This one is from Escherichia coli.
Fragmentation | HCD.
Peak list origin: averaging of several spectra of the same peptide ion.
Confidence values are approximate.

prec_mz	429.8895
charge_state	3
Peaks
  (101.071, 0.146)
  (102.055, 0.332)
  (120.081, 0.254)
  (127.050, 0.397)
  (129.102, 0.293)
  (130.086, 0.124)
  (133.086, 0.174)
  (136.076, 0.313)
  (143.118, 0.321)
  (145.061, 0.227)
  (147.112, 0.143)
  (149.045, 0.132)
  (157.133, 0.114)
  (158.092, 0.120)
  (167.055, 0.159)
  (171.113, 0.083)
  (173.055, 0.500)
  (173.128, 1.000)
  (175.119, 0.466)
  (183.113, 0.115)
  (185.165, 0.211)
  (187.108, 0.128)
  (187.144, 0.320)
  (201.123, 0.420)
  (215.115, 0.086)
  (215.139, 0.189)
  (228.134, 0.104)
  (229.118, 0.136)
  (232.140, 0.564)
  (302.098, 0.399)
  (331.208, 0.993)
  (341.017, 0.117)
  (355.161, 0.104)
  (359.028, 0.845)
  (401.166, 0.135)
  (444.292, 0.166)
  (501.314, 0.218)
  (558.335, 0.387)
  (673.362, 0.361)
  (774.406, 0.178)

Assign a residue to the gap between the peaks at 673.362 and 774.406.
The residue matching the gap of 101.044 is threonine (T), residue mass 101.048.

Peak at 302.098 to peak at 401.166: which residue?
Observed 99.068, residue mass 99.068, matched to valine (V).

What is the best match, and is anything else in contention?
GDEVLTN(+0.98)GGLVGR
Confidence: very high

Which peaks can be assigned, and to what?
175.119: y1
232.140: y2
331.208: y3
444.292: y4
501.314: y5
558.335: y6
673.362: y7
774.406: y8
173.055: b2
302.098: b3
401.166: b4
158.092: y1-NH3
215.115: y2-NH3
145.061: a2
143.118: int. GL-CO
171.113: int. GL
187.144: int. LT-CO
201.123: int. EV-CO
215.139: int. LT
228.134: int. GGL
229.118: int. EV
102.055: Imm-E

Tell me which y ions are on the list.
y1, y2, y3, y4, y5, y6, y7 and y8.

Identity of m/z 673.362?
For m/z 673.362, the assignment is y7: the last 7 residues (NGGLVGR), charge 1+.

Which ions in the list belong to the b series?
b2, b3 and b4.